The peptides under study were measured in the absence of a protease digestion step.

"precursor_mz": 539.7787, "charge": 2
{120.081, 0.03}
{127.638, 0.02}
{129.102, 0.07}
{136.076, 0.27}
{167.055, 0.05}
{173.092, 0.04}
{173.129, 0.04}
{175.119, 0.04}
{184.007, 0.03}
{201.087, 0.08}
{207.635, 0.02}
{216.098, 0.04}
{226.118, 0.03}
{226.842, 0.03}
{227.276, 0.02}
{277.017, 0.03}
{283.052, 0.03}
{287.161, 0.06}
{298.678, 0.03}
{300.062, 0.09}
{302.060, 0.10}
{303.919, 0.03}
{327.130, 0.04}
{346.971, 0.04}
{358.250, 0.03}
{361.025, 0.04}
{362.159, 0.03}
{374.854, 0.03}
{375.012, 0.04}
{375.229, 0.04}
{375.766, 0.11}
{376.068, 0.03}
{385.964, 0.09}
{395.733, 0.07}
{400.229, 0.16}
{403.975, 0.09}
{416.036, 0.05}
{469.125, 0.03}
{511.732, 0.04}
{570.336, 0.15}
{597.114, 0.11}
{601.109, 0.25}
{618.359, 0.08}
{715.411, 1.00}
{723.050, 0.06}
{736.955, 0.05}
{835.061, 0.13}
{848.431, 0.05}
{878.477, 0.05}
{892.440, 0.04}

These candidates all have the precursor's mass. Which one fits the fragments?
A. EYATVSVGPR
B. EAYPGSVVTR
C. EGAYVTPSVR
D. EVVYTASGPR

EAYPGSVVTR, labeled B.

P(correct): 98%
Peak labels:
| m/z | ion |
|---|---|
| 136.076 | Imm-Y |
| 173.092 | a2 |
| 175.119 | y1 |
| 201.087 | b2 |
| 375.229 | y3 |
| 618.359 | y6 |
| 715.411 | y7 |
| 878.477 | y8 |